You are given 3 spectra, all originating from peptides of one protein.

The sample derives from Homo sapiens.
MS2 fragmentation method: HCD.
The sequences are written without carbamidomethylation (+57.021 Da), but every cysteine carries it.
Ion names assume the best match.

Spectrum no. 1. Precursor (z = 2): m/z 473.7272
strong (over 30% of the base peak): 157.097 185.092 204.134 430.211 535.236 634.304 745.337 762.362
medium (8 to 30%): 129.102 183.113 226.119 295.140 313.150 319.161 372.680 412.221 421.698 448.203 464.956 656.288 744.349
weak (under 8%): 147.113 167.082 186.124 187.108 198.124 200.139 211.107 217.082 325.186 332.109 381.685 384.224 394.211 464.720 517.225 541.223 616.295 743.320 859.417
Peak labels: y1-H2O 129.102 | y1 147.113 | a2 157.097 | b2-H2O 167.082 | b2 185.092 | y2-H2O 186.124 | y2-NH3 187.108 | internal PQ-CO 198.124 | y2 204.134 | internal SE 217.082 | internal PQ 226.119 | b3-H2O 295.140 | b3 313.150 | y3 319.161 | internal PQV 325.186 | internal SED 332.109 | y7-H2O^2+ 372.680 | y7^2+ 381.685 | a4 384.224 | b4-H2O 394.211 | b4 412.221 | y8-NH3^2+ 421.698 | y8^2+ 430.211 | y4 448.203 | precursor-H2O^2+ 464.720 | y5-H2O 517.225 | y5 535.236 | y6-H2O 616.295 | y6 634.304 | internal PQVSED 656.288 | b7 743.320 | y7-H2O 744.349 | y7-NH3 745.337 | y7 762.362 | y8 859.417
First choice: SPQVSEDGK (secure)

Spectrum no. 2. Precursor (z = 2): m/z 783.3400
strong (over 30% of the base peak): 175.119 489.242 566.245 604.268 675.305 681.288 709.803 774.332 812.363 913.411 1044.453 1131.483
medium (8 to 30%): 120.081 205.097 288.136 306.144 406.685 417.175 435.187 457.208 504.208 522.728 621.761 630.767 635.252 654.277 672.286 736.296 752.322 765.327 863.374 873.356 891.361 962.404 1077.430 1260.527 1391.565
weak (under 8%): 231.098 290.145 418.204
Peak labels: imm F 120.081 | y1 175.119 | b2 205.097 | internal TE 231.098 | b3-H2O 288.136 | y2 290.145 | b3 306.144 | y7^2+ 406.685 | b4-H2O 417.175 | y3 418.204 | b4 435.187 | y8^2+ 457.208 | y4 489.242 | b5-H2O 504.208 | y9^2+ 522.728 | y10^2+ 566.245 | y5 604.268 | y11-H2O^2+ 621.761 | y11^2+ 630.767 | b6-H2O 635.252 | y12-H2O^2+ 672.286 | y6 675.305 | y12^2+ 681.288 | y13^2+ 709.803 | b7-H2O 736.296 | precursor-H2O^2+ 774.332 | y7 812.363 | a8 863.374 | b8-H2O 873.356 | b8 891.361 | y8 913.411 | b9 962.404 | y9 1044.453 | b10 1077.430 | y10 1131.483 | y11 1260.527
First choice: FGTESMTHADAQDR (probable)

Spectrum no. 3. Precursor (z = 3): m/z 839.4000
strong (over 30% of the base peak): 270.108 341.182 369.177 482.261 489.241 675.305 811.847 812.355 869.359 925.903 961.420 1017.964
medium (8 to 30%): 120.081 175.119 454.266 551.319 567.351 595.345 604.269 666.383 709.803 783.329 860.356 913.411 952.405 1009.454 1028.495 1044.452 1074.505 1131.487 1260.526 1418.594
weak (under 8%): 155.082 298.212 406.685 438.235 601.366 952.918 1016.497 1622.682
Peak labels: imm F 120.081 | b2 155.082 | y1 175.119 | b3 270.108 | internal ILA 298.212 | a4 341.182 | b4 369.177 | y7^2+ 406.685 | a5 454.266 | b5 482.261 | y4 489.241 | a6 567.351 | b6 595.345 | y5 604.269 | b7 666.383 | y6 675.305 | y13^2+ 709.803 | y14^2+ 783.329 | y15^2+ 811.847 | y15^2+ isotope 812.355 | y16-H2O^2+ 860.356 | y16^2+ 869.359 | y8 913.411 | y17^2+ 925.903 | y18^2+ 961.420 | y19-NH3^2+ 1009.454 | y19^2+ 1017.964 | y9 1044.452 | y20^2+ 1074.505 | y10 1131.487 | y11 1260.526 | y13 1418.594 | y15 1622.682
First choice: PGDVILAIDGFGTESMTHADAQDR (probable)

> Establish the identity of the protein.
PDZ and LIM domain protein 3 (PDLIM3, Q53GG5).

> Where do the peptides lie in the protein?
PGDVILAIDGFGTESMTHADAQDR (45-68), FGTESMTHADAQDR (55-68), SPQVSEDGK (89-97).

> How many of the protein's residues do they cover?
The peptides cover 33 of the 364 residues, i.e. 9%.